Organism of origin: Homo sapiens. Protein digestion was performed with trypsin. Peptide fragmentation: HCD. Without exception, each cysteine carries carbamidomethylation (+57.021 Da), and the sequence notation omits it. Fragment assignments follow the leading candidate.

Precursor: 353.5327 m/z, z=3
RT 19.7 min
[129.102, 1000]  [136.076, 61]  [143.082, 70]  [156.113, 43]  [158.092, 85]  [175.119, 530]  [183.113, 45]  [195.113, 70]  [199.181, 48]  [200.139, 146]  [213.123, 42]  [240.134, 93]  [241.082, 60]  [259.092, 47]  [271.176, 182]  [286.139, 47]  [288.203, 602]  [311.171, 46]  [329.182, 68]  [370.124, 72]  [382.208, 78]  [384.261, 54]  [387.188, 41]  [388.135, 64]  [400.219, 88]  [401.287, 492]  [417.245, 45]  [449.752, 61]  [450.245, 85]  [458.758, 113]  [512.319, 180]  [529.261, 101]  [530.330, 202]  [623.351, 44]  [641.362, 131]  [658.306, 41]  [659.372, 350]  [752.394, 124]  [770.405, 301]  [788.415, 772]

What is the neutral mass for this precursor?
(m/z − 1.00728) × 3 = 1057.576 Da.

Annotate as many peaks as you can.
ion	m/z
y1 +R	175.12
y2 +L	288.20
y3 +L	401.29
y4 +E	530.33
y5 +E	659.37
y6 +E	788.42
y7²⁺ +K	458.76
b2 +AA	143.08
b3 +K	271.18
b4 +E	400.22
b5 +E	529.26
b6 +E	658.31
y1-NH3	158.09
y3-NH3	384.26
y4-H2O	512.32
y5-H2O	641.36
y6-H2O	770.41
y7-H2O²⁺	449.75
y7-NH3²⁺	450.25
b4-H2O	382.21
AK internal	200.14
EE-H2O internal	241.08
EE internal	259.09
AKE-H2O internal	311.17
AKE internal	329.18
EEE-H2O internal	370.12
KEE internal	387.19
EEE internal	388.14

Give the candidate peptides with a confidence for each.
AAKEEELLR
Conf.: 0.99
Could also be: none found

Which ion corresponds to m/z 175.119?
It is y1 at m/z 175.119: the last residue (R), charge 1+.